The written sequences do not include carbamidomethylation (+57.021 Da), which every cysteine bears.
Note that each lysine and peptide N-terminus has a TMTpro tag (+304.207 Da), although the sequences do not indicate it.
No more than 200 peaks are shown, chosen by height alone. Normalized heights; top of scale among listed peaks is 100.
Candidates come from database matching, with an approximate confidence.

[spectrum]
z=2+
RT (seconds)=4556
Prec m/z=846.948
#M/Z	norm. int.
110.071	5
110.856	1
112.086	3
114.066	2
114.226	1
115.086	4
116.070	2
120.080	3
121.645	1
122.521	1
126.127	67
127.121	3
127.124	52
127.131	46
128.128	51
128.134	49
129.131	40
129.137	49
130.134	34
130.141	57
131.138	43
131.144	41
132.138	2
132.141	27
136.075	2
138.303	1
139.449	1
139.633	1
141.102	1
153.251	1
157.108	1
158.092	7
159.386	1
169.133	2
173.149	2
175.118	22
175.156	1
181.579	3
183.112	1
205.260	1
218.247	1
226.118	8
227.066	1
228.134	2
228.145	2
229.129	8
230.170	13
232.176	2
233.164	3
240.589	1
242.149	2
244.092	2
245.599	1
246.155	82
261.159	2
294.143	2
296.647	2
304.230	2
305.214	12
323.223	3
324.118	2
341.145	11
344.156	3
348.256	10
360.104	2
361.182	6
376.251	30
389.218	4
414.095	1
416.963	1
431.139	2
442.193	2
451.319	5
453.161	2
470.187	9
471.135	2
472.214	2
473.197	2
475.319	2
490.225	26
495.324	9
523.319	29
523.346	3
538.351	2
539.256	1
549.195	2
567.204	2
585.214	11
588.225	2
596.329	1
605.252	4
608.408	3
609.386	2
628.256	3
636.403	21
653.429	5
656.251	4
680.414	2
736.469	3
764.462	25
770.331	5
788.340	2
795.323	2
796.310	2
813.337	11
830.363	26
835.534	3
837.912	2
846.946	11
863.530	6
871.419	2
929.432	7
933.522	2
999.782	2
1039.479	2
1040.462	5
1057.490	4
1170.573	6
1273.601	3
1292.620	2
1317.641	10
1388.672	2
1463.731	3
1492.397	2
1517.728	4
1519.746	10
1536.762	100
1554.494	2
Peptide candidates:
1) AFIQVPQDEDAR	99%
Molecular formula: C68[13C]7H118N18[15N]2O24; Matched intensity: 81%; Bond coverage: 10 of 11; Protein match: Staphylococcal nuclease domain-containing protein 1 (Snd1, Q78PY7); Location: 799-810; Neutral mass: 1691.881 Da; Order taken from the database: P6-Q7
Ions assigned: y2 (246.16); reporter ion (126.13); reporter ion (130.14); reporter ion (127.12); reporter ion (128.13); reporter ion (129.14); reporter ion (128.13); reporter ion (127.13); reporter ion (131.14); reporter ion (131.14); reporter ion (129.13); reporter ion (130.13); b1 (376.25); b2 (523.32); reporter ion (132.14); y4 (490.23); y7 (830.36); b4 (764.46); y1 (175.12); b3 (636.40); intact tag (305.21); PQDED internal (585.21); PQD internal (341.15); y7-NH3 (813.34); precursor++ (846.95); a1 (348.26); y11 (1317.64); a2 (495.32); PQDE internal (470.19); PQ internal (226.12); y2-NH3 (229.13); y8 (929.43); y1-NH3 (158.09); y3 (361.18); y10 (1170.57); b5 (863.53); y9-NH3 (1040.46); y9 (1057.49); FIQ internal (389.22); y5 (605.25); PQDEDA internal (656.25); y3-NH3 (344.16); FI-CO internal (233.16); a4 (736.47); imm. R-NH3 (112.09); imm. F (120.08); a3 (608.41); reporter ion (127.12); a5 (835.53); y5-NH3 (588.23); DEDA internal (431.14); y9-H2O (1039.48); QV internal (228.13); FI internal (261.16); IQ internal (242.15); y2-H2O (228.15); y4-H2O (472.21); DED internal (360.10); reporter ion (132.14); y4-NH3 (473.20); QD internal (244.09); y1-H2O (157.11)

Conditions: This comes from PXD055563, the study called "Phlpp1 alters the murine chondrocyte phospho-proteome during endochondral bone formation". Material from Mus musculus was analysed. Conditions of this sample: material: chondrocytes; extract: total protein (unenriched); fraction: 02. Digestion: trypsin. The instrument was Orbitrap Fusion Lumos.